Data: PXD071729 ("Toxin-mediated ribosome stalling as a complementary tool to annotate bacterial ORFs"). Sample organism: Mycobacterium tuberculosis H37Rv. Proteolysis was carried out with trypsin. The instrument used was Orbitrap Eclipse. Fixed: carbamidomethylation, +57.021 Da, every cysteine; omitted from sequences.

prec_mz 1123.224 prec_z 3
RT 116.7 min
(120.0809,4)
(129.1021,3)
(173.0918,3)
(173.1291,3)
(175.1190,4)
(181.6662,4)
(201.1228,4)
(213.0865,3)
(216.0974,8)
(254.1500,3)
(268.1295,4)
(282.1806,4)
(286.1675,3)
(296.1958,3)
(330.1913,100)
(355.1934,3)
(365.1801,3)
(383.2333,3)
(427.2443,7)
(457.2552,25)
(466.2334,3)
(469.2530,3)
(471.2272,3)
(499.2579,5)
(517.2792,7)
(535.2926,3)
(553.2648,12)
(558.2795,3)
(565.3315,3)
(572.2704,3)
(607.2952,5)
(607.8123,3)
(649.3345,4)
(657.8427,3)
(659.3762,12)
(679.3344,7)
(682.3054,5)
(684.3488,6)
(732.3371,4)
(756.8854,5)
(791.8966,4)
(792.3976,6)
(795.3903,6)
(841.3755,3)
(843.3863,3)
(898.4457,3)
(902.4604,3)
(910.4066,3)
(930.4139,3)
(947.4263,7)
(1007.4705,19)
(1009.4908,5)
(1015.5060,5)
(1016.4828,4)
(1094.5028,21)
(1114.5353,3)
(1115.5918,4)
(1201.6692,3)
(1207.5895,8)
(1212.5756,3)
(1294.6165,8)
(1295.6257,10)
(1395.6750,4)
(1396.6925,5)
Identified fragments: y2 +W[Dioxidation]K = 365.1801; y3 +T = 466.2334; y4 +S = 553.2648; y5 +E = 682.3054; y6 +I = 795.3903; y7 +D = 910.4066; y8 +P = 1007.4705; y9 +S = 1094.5028; y10 +I = 1207.5895; y11 +S = 1294.6165; y12 +T = 1395.6750; b2 +SQ = 216.0974; b6 = 572.2704; b10 = 947.4263; y1-H2O = 129.1021; y4-H2O^2 = 268.1295; b13-H2O = 1212.5756; F immonium = 120.0809; y11+i = 1295.6257
Assignment: SQPSTANGGFPSVVVTAVTATTSISPDIESTW[Dioxidation]K - tentative